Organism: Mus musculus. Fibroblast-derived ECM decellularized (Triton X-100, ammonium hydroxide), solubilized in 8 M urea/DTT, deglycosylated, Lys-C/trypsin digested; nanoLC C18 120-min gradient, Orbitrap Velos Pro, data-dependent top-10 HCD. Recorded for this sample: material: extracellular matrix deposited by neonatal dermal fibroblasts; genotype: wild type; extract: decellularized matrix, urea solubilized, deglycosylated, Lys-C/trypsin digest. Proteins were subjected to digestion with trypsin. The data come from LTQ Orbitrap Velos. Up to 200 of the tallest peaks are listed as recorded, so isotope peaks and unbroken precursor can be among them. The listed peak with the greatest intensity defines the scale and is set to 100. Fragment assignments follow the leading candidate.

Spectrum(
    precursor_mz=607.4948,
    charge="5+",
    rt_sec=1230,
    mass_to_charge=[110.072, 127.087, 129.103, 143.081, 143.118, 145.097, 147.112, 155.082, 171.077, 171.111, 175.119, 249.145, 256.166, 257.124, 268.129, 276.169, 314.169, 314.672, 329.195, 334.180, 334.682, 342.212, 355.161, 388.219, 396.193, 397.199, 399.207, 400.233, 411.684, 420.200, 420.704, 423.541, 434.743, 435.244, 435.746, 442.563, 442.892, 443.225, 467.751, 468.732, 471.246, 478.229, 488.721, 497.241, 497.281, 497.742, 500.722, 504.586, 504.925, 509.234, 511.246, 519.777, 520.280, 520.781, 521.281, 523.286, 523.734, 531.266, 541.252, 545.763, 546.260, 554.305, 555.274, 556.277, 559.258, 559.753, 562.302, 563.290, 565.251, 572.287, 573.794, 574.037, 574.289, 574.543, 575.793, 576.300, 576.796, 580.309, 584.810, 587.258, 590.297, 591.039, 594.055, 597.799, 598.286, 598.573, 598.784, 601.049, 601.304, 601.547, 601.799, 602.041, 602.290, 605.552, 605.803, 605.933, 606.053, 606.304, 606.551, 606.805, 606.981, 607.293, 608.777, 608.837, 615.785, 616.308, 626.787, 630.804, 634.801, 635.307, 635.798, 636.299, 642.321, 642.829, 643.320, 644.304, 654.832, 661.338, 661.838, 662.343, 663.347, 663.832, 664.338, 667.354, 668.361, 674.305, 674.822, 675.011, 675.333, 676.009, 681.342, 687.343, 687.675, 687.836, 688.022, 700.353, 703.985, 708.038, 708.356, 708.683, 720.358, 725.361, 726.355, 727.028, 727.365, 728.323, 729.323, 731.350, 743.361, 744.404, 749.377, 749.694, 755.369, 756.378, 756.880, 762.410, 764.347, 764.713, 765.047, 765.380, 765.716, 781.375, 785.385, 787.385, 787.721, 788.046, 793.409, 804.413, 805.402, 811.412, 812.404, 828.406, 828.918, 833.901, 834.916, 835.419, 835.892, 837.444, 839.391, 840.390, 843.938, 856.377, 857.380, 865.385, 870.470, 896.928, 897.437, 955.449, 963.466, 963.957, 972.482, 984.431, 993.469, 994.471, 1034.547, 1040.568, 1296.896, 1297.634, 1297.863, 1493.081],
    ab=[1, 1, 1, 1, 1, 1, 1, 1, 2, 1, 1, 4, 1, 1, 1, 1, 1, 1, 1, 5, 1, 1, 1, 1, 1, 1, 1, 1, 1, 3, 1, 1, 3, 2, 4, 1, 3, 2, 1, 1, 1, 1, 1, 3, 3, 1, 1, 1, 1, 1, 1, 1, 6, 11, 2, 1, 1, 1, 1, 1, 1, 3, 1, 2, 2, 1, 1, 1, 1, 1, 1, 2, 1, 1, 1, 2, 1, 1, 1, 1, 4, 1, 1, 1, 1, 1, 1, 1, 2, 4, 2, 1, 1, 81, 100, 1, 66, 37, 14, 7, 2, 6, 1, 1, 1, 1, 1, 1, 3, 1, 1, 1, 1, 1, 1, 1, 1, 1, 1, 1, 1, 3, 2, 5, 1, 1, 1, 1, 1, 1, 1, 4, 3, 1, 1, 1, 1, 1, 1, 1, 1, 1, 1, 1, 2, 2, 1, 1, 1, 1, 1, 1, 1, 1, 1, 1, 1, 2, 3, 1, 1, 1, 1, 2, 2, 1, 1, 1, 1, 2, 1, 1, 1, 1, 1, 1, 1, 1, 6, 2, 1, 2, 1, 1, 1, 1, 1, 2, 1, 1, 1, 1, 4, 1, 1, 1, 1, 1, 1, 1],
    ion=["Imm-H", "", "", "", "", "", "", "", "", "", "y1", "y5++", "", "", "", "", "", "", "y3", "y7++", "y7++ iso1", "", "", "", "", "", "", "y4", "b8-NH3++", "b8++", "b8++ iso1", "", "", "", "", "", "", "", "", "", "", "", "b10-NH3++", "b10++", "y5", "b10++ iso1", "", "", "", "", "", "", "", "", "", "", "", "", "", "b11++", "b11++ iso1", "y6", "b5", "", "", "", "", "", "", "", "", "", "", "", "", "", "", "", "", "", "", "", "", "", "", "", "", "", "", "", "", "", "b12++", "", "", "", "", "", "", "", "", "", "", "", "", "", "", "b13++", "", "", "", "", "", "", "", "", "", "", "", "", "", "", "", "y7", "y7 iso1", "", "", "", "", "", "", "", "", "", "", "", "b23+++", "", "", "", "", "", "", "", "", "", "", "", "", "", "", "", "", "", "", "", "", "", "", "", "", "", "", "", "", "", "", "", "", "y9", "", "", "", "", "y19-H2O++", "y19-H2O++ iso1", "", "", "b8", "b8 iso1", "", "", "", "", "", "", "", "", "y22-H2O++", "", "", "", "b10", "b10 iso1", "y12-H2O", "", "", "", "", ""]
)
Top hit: GHRGFP[Oxidation]GNPGPP[Oxidation]GSP[Oxidation]GAAGHQGAIGSP[Oxidation]GPAGPR, 35%; anything else, 65%